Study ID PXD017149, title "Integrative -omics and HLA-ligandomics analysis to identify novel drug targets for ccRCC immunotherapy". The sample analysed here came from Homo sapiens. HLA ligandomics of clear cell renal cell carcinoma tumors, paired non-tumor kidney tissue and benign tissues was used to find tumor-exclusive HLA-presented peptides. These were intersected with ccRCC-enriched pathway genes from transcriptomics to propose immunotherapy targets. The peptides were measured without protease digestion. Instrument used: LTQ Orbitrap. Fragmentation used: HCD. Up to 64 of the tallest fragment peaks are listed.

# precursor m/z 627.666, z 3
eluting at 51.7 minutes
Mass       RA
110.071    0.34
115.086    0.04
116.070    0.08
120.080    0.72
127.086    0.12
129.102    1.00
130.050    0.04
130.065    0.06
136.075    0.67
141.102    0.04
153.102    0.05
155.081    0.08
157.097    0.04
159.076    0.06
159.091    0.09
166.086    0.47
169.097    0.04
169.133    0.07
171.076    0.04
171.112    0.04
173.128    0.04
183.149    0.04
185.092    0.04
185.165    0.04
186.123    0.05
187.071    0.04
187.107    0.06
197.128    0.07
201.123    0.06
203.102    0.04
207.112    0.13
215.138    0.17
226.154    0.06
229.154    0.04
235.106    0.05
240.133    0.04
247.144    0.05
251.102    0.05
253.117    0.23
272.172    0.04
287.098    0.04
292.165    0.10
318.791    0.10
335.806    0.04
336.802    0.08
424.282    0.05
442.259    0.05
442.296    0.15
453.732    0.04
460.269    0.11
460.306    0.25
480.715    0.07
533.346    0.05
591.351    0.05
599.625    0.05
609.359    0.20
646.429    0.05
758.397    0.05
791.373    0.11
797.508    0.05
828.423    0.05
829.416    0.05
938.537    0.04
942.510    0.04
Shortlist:
- YKKLIEYYKNGDLSF [99%]
Molecular formula: C90H133N19O25
Monoisotopic mass: 1879.9720 Da
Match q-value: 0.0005
Peaks accounted for:
| m/z | ion |
|---|---|
| 120.080 | Imm-F |
| 136.075 | Imm-Y |
| 166.086 | y_1 |
| 253.117 | y_2 |
| 292.165 | b_2 |
| 758.397 | b_12^2+ |
| 646.429 | b_5 |
| 235.106 | y_2-H2O |
| 533.346 | b_4 |
| 938.537 | b_7 |
| 287.098 | internal NGD |